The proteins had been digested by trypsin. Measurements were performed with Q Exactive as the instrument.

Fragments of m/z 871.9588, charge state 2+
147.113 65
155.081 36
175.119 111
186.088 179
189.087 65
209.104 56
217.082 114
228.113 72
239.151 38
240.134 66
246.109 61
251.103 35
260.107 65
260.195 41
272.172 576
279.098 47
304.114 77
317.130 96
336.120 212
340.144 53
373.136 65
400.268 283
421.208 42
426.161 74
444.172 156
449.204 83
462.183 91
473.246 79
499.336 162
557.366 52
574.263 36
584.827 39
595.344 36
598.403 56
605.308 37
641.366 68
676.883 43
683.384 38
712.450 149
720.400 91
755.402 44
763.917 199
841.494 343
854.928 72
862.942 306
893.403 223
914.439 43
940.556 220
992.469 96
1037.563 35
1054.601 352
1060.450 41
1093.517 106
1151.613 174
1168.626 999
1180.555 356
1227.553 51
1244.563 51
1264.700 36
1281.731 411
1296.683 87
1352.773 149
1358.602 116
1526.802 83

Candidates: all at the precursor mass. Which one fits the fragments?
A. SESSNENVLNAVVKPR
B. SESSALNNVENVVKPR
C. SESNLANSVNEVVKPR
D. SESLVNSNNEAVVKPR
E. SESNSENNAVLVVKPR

SESSALNNVENVVKPR, listed as B.

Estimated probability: 0.99
Annotation: 175.12 y1+, 272.17 y2+, 400.27 y3+, 499.34 y4+, 598.40 y5+, 712.45 y6+, 841.49 y7+, 940.56 y8+, 1054.60 y9+, 584.83 y10++, 1281.73 y11+, 641.37 y11++, 1352.77 y12+, 676.88 y12++, 720.40 y13++, 763.92 y14++, 217.08 b2+, 304.11 b3+, 462.18 b5+, 1244.56 b12+, 1037.56 y9-NH3+, 1151.61 y10-NH3+, 1264.70 y11-NH3+, 755.40 y14-NH3++, 373.14 b4-H2O+, 444.17 b5-H2O+, 1227.55 b12-NH3+, 189.09 a2+, 862.94 parent-H2O++, 246.11 internal SSA